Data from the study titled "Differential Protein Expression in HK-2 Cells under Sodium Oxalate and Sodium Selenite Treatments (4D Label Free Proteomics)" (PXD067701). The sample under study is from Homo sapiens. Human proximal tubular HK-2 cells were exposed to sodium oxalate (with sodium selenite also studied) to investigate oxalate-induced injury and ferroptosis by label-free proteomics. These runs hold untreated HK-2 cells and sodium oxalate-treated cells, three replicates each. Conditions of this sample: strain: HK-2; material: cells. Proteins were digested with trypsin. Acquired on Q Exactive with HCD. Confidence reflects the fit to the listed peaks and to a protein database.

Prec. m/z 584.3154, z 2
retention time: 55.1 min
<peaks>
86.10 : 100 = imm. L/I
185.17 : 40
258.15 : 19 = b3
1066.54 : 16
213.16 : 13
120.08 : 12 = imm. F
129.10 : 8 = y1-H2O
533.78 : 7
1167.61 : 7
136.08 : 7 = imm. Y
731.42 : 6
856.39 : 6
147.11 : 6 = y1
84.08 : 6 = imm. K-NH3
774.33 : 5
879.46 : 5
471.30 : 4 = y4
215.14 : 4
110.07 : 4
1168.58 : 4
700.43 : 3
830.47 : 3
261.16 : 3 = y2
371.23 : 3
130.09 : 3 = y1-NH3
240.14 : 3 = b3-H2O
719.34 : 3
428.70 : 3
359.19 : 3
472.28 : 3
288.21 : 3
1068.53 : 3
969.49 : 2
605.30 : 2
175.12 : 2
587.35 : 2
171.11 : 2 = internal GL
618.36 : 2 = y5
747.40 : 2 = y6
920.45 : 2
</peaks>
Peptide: SGLYEFPLNK (prob. 99%)
Share of listed intensity explained: 53%
Cleavages seen: 6 of 9
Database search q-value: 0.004
Source protein: tRNA (adenine(58)-N(1))-methyltransferase non-catalytic subunit TRM6 (TRMT6, Q9UJA5)
Protein positions: 252-261
Residues whose order the peaks leave open: S1-L3, P7-L8